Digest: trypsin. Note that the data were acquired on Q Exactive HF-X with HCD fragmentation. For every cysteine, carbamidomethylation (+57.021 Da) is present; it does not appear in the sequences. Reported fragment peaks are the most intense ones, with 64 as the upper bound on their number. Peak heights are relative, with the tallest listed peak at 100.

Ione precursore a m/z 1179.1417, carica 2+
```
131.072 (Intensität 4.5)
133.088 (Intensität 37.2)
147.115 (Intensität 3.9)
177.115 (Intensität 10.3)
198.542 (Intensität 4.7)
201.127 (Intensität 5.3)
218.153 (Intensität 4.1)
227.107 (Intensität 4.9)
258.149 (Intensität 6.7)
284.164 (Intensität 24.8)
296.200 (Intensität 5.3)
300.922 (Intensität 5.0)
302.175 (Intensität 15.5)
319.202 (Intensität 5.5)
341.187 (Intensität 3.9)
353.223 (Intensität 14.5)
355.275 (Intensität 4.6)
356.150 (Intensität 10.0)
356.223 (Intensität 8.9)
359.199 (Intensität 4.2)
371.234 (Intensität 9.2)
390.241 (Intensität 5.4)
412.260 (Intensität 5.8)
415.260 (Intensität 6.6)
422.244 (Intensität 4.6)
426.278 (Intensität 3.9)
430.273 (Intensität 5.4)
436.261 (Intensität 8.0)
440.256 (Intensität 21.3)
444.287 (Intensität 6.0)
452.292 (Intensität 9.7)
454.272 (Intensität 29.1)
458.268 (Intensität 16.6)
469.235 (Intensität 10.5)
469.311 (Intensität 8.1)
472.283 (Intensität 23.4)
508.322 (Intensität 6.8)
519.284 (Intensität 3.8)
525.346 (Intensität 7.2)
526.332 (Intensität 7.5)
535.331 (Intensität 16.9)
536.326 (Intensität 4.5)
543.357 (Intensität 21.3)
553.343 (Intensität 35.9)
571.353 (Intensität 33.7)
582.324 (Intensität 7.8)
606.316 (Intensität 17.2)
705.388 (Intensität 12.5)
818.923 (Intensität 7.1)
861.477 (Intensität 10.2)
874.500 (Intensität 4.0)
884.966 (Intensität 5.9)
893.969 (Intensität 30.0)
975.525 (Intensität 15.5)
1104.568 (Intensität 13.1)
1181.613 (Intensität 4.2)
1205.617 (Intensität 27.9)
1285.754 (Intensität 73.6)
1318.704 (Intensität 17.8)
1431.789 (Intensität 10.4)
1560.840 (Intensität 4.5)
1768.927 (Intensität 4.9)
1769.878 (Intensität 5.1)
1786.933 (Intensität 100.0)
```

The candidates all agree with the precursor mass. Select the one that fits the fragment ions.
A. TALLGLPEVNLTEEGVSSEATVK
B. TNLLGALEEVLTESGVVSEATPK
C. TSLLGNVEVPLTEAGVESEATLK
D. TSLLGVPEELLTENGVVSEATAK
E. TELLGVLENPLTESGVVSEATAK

(D)
How many b and y ions match? 1 for A, 1 for B, 4 for C, 20 for D and 8 for E.

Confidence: 99%
Ions assigned:
y1 147.115
y2-NH3 201.127
y2 218.153
int(PE) 227.107
b3-H2O 284.164
b3 302.175
y3 319.202
int(PEE) 356.150
int(ELL) 356.223
int(SLLG) 371.234
y4 390.241
b4 415.260
a5 444.287
b5-H2O 454.272
int(PEEL) 469.235
b5 472.283
y5 519.284
a6 543.357
b6-H2O 553.343
b6 571.353
int(PEELL) 582.324
y6 606.316
y7 705.388
y9 861.477
y17-H2O²⁺ 884.966
y17²⁺ 893.969
y10 975.525
y11 1104.568
y12 1205.617
y13 1318.704
y14 1431.789
y15 1560.840
y17-H2O 1768.927
y17 1786.933